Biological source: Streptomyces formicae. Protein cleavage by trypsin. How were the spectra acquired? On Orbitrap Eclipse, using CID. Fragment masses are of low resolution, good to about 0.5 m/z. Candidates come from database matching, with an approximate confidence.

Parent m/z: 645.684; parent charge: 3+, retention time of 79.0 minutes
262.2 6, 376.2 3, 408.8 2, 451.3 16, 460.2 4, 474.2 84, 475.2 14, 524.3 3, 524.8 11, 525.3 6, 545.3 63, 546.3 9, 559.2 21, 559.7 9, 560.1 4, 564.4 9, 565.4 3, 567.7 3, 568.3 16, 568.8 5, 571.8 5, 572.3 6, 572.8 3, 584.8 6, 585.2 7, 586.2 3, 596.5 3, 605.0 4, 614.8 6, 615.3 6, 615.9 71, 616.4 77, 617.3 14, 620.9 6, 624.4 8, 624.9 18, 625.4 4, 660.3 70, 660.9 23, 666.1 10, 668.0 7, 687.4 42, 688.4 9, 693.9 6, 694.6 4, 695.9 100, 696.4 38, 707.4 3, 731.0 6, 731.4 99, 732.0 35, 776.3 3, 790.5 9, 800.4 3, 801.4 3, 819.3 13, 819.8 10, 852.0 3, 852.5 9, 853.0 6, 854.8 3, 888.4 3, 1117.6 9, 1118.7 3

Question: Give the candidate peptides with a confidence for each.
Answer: (+304.21)-TLTGIEESLAAAPDSR
Conf.: 99%

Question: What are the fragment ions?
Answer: 262.2 [y2]; 474.2 [y4]; 475.2 [y4 isotope]; 524.8 [b7++]; 545.3 [y5]; 546.3 [y5 isotope]; 559.2 [b8-H2O++]; 564.4 [y11-H2O++]; 568.3 [b8++]; 615.9 [b9-H2O++]; 616.4 [y6]; 617.3 [y6 isotope]; 624.9 [b9++]; 660.3 [b10++]; 687.4 [y7]; 688.4 [y7 isotope]; 695.9 [b11++]; 731.4 [b12++]; 790.5 [b5]; 800.4 [y8]; 1117.6 [b8-H2O]; 1118.7 [b8-H2O isotope]

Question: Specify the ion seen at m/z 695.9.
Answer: The peak at m/z 695.9 is b11++: the first 11 residues (TLTGIEESLAA), charge 2+.